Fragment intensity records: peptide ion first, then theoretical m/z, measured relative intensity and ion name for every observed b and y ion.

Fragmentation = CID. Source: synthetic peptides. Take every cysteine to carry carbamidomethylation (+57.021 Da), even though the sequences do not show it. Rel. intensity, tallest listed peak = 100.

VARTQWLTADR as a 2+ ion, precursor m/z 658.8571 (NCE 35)
288.161;2 = y5²⁺
290.146;3 = y2
327.214;8 = b3
361.183;4 = y3
371.703;2 = b6²⁺
428.262;4 = b4
445.230;5 = y7²⁺
462.231;14 = y4
478.769;1 = b8²⁺
556.320;10 = b5
573.804;5 = y9²⁺
575.315;15 = y5
609.323;4 = y10²⁺
742.399;10 = b6
761.394;20 = y6
855.484;22 = b7
889.453;12 = y7
956.531;11 = b8
990.500;32 = y8
1027.568;9 = b9
1142.595;100 = b10

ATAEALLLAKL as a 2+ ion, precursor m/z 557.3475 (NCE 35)
260.197;12 = y2
331.234;7 = y3
373.172;3 = b4
444.318;14 = y4
471.305;2 = y9²⁺
491.800;100 = b10²⁺
521.829;18 = y10²⁺
670.486;24 = y6
741.523;5 = y7
783.461;18 = b8
854.498;49 = b9
870.566;3 = y8
941.603;5 = y9
982.593;27 = b10

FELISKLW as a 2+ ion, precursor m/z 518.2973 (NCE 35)
205.097;25 = y1
277.118;66 = b2
318.181;13 = y2
323.700;2 = y5²⁺
359.710;2 = b6²⁺
380.242;7 = y6²⁺
390.202;28 = b3
416.252;11 = b7²⁺
444.763;8 = y7²⁺
446.276;14 = y3
503.286;48 = b4
533.308;43 = y4
590.318;4 = b5
646.392;44 = y5
718.413;10 = b6
759.476;100 = y6
831.497;35 = b7
888.519;3 = y7

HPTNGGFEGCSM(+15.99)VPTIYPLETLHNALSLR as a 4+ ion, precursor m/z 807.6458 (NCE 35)
449.196;2 = b9²⁺
529.211;1 = b10²⁺
564.253;2 = b6
572.727;1 = b11²⁺
613.344;19 = y16³⁺
646.245;12 = b12²⁺
673.399;2 = y6
682.388;5 = y12²⁺
695.779;32 = b13²⁺
711.321;2 = b7
763.920;6 = y13²⁺
777.733;2 = y20³⁺
796.740;1 = y21³⁺
820.462;2 = y14²⁺
840.363;4 = b8
851.372;2 = b16²⁺
870.986;2 = y15²⁺
890.409;3 = b24³⁺
897.385;2 = b9
919.512;100 = y16²⁺
969.046;12 = y17²⁺
998.488;2 = y27³⁺
1042.564;6 = y18²⁺
1057.416;2 = b10
1086.080;6 = y19²⁺
1390.551;3 = b13

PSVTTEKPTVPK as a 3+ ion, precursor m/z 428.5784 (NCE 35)
147.113;4 = y1
185.092;10 = b2
244.166;32 = y2
271.171;25 = y5²⁺
284.160;5 = b3
335.218;10 = y6²⁺
343.234;4 = y3
385.208;8 = b4
399.740;2 = y7²⁺
420.727;5 = b8²⁺
444.282;3 = y4
450.263;10 = y8²⁺
486.256;4 = b5
500.787;26 = y9²⁺
520.785;5 = b10²⁺
541.334;65 = y5
550.322;37 = y10²⁺
569.311;3 = b11²⁺
593.838;100 = y11²⁺
615.298;15 = b6
669.429;5 = y6
743.393;4 = b7
798.472;1 = y7
840.446;2 = b8
899.520;2 = y8
1000.567;1 = y9
1040.562;2 = b10

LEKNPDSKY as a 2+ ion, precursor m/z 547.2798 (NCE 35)
182.081;22 = y1
243.134;35 = b2
310.176;10 = y2
362.169;3 = y6²⁺
371.229;15 = b3
392.695;4 = b7²⁺
397.208;97 = y3
426.217;95 = y7²⁺
456.743;100 = b8²⁺
485.272;88 = b4
490.738;35 = y8²⁺
512.235;12 = y4
582.325;3 = b5
609.288;82 = y5
697.352;95 = b6
723.331;71 = y6
784.384;23 = b7
851.426;74 = y7
912.479;32 = b8
980.468;9 = y8

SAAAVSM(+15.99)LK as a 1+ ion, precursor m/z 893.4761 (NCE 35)
260.197;2 = y2
301.151;13 = b4
400.219;21 = b5
407.232;23 = y3
487.251;13 = b6
494.264;100 = y4
593.333;41 = y5
634.286;33 = b7
664.370;34 = y6
735.407;41 = y7
747.371;62 = b8
806.444;2 = y8

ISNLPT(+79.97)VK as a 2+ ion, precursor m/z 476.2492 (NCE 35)
147.113;2 = y1
201.123;12 = b2
246.181;3 = y2
315.166;11 = b3
319.170;4 = y5²⁺
376.191;1 = y6²⁺
419.707;4 = y7²⁺
427.195;100 = y3
428.250;26 = b4
524.248;48 = y4
525.303;10 = b5
637.332;9 = y5
706.317;1 = b6
751.375;32 = y6
805.386;2 = b7
838.407;13 = y7

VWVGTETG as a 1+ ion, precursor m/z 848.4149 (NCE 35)
286.155;5 = b2
306.130;1 = y3
385.223;5 = b3
407.177;3 = y4
442.245;4 = b4
464.199;12 = y5
543.293;14 = b5
563.267;100 = y6
672.335;92 = b6
749.346;5 = y7
773.383;59 = b7

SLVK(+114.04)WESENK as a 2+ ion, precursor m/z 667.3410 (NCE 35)
201.123;7 = b2
261.156;47 = y2
300.192;11 = b3
390.198;16 = y3
429.229;7 = b6²⁺
472.745;2 = b7²⁺
477.230;50 = y4
517.749;42 = y7²⁺
537.267;4 = b8²⁺
542.330;31 = b4
567.283;100 = y8²⁺
594.288;2 = b9²⁺
606.273;31 = y5
623.825;7 = y9²⁺
728.409;20 = b5
792.352;81 = y6
857.452;32 = b6
944.484;13 = b7
1034.490;45 = y7
1073.526;14 = b8
1133.559;12 = y8
1187.569;13 = b9

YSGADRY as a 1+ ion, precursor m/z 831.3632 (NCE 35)
338.182;35 = y2
379.161;1 = b4
453.209;2 = y3
494.188;4 = b5
581.268;5 = y5
650.289;31 = b6
668.300;100 = y6

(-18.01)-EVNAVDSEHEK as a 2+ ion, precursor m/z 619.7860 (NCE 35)
211.108;4 = b2
276.155;3 = y2
325.151;54 = b3
396.188;59 = b4
413.214;8 = y3
422.196;1 = y7²⁺
457.714;5 = y8²⁺
495.256;12 = b5
514.736;10 = y9²⁺
542.257;4 = y4
610.283;6 = b6
629.289;22 = y5
697.315;2 = b7
744.316;100 = y6
843.384;44 = y7
914.421;7 = y8
963.417;7 = b9
1092.459;5 = b10